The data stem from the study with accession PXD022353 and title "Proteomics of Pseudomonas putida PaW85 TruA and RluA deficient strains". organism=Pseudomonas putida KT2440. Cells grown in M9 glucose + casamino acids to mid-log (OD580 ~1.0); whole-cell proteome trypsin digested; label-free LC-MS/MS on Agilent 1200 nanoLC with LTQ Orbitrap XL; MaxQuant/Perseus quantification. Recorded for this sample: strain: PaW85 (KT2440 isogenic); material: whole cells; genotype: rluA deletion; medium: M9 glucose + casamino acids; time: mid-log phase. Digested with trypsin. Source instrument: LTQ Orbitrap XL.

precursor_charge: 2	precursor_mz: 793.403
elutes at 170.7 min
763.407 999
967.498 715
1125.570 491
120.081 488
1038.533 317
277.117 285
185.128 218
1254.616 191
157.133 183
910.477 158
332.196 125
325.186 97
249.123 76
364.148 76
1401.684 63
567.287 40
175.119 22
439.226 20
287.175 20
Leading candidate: ALFESAGFPVQTYR, probability 0.99
Theoretical neutral mass: 1584.7936 Da
Cleavages seen: 10 of 13
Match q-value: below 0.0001
From protein: Aminotransferase (tyrB, Q88LG1)
Taxon: Pseudomonas putida
Observed mass: 1584.791 Da
Stretches of unproven order: A1-L2, P9-V10, T12-Y13
Matched peaks:
763.407 999 [y6]
967.498 715 [y8]
1125.570 491 [y10]
120.081 488 [immonium F]
1038.533 317 [y9]
277.117 285 [internal FE]
185.128 218 [b2]
1254.616 191 [y11]
157.133 183 [a2]
910.477 158 [y7]
332.196 125 [b3]
325.186 97 [internal PVQ]
249.123 76 [internal FE-CO]
364.148 76 [internal FES]
1401.684 63 [y12]
567.287 40 [y4]
175.119 22 [y1]
439.226 20 [y3]
287.175 20 [none]